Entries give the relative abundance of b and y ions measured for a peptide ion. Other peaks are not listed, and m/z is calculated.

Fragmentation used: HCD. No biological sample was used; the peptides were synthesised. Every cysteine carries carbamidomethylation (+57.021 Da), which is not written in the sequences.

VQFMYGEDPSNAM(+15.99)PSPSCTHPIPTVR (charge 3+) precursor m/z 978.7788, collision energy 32
175.119 (I=0.18) y1
228.134 (I=1.00) b2
274.187 (I=0.03) y2
375.203 (I=0.63) b3
410.245 (I=0.01) y7²⁺
472.288 (I=0.59) y4
506.243 (I=0.05) b4
540.785 (I=0.01) y9²⁺
584.301 (I=0.01) y10²⁺
585.372 (I=0.03) y5
632.827 (I=0.20) y11²⁺
669.307 (I=0.03) b5
676.343 (I=0.06) y12²⁺
682.425 (I=0.64) y6
724.869 (I=0.30) y13²⁺
726.328 (I=0.01) b6
798.387 (I=0.06) y14²⁺
819.484 (I=0.12) y7
833.906 (I=0.03) y15²⁺
855.371 (I=0.01) b7
890.927 (I=0.04) y16²⁺
920.531 (I=0.06) y8
934.443 (I=0.03) y17²⁺
982.969 (I=0.27) y18²⁺
1040.483 (I=0.03) y19²⁺
1080.562 (I=0.03) y9
1133.515 (I=0.06) y21²⁺
1167.594 (I=0.04) y10
1215.047 (I=0.04) y22²⁺
1264.647 (I=0.23) y11
1280.551 (I=0.02) b23²⁺
1351.679 (I=0.05) y12
1354.101 (I=0.02) y24²⁺
1448.731 (I=0.50) y13
1595.767 (I=0.04) y14
1666.804 (I=0.02) y15

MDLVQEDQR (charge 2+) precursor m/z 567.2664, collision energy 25
175.119 (I=0.03) y1
247.075 (I=0.43) b2
303.178 (I=0.21) y2
338.156 (I=0.04) y5²⁺
360.159 (I=0.62) b3
387.691 (I=0.04) y6²⁺
418.204 (I=0.08) y3
444.233 (I=0.10) y7²⁺
459.227 (I=0.14) b4
501.746 (I=0.01) y8²⁺
547.247 (I=0.25) y4
587.286 (I=0.03) b5
675.306 (I=1.00) y5
716.328 (I=0.01) b6
774.374 (I=0.43) y6
831.355 (I=0.02) b7
887.458 (I=0.21) y7
1002.485 (I=0.16) y8

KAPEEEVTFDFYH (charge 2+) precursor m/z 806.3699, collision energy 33
156.077 (I=1.00) y1
200.139 (I=0.06) b2
319.140 (I=0.27) y2
426.235 (I=0.01) b4
466.208 (I=0.13) y3
555.277 (I=0.01) b5
581.235 (I=0.11) y4
684.320 (I=0.02) b6
706.804 (I=0.21) y11²⁺
728.304 (I=0.10) y5
742.322 (I=0.02) y12²⁺
783.388 (I=0.03) b7
829.352 (I=0.19) y6
884.436 (I=0.02) b8
928.420 (I=0.09) y7
1057.463 (I=0.05) y8
1146.531 (I=0.05) b10
1186.505 (I=0.08) y9
1293.600 (I=0.02) b11
1315.548 (I=0.04) y10
1412.600 (I=0.05) y11
1483.638 (I=0.01) y12

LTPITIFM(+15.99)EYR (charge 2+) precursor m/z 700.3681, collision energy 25
215.139 (I=0.07) b2
312.192 (I=0.05) b3
338.182 (I=0.02) y2
425.276 (I=0.03) b4
593.302 (I=1.00) y9²⁺
614.260 (I=0.02) y4
643.826 (I=0.04) y10²⁺
761.329 (I=0.09) y5
874.413 (I=0.05) y6
975.460 (I=0.17) y7
1088.544 (I=0.02) y8
1185.597 (I=0.09) y9